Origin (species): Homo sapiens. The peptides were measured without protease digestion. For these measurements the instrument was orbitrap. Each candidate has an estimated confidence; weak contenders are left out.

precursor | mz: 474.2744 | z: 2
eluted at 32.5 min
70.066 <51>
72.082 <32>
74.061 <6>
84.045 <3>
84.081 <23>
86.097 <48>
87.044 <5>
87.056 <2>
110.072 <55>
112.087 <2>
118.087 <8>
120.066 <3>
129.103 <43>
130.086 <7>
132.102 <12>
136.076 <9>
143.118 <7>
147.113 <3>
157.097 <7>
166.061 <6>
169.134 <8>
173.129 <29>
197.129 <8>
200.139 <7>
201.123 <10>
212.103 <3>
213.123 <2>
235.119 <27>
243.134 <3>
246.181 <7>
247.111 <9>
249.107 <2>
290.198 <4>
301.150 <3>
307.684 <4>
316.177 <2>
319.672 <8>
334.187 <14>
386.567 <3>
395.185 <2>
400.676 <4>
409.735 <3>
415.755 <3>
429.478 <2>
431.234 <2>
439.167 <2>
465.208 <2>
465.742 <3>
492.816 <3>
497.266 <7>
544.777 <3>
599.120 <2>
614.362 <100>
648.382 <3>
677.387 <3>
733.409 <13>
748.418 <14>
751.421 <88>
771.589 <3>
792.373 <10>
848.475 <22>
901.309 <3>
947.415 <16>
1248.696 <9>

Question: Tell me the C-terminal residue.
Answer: Leucine or isoleucine (L/I).

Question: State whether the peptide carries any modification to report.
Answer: No, none.

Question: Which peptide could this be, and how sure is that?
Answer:
1. VPHPTRAGL [0.99]

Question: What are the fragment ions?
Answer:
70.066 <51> imm(P)
72.082 <32> imm(V)
74.061 <6> imm(T)
84.045 <3> ?
84.081 <23> ?
86.097 <48> imm(L/I)
87.044 <5> ?
87.056 <2> ?
110.072 <55> imm(H)
112.087 <2> imm(R-NH3)
118.087 <8> ?
120.066 <3> ?
129.103 <43> ?
130.086 <7> ?
132.102 <12> y1
136.076 <9> ?
143.118 <7> ?
147.113 <3> ?
157.097 <7> ?
166.061 <6> ?
169.134 <8> a2
173.129 <29> ?
197.129 <8> b2
200.139 <7> ?
201.123 <10> ?
212.103 <3> ?
213.123 <2> ?
235.119 <27> int. PH
243.134 <3> ?
246.181 <7> ?
247.111 <9> ?
249.107 <2> ?
290.198 <4> ?
301.150 <3> ?
307.684 <4> y6++
316.177 <2> b3-H2O
319.672 <8> ?
334.187 <14> b3
386.567 <3> ?
395.185 <2> ?
400.676 <4> ?
409.735 <3> ?
415.755 <3> ?
429.478 <2> ?
431.234 <2> ?
439.167 <2> ?
465.208 <2> ?
465.742 <3> ?
492.816 <3> ?
497.266 <7> ?
544.777 <3> ?
599.120 <2> ?
614.362 <100> y6
648.382 <3> ?
677.387 <3> ?
733.409 <13> y7-H2O
748.418 <14> ?
751.421 <88> y7
771.589 <3> ?
792.373 <10> ?
848.475 <22> y8
901.309 <3> ?
947.415 <16> ?
1248.696 <9> ?

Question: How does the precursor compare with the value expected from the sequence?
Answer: The theoretical m/z is 474.2747, which gives an error of -0.6 ppm.

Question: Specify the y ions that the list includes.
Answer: y1, y6, y7 and y8.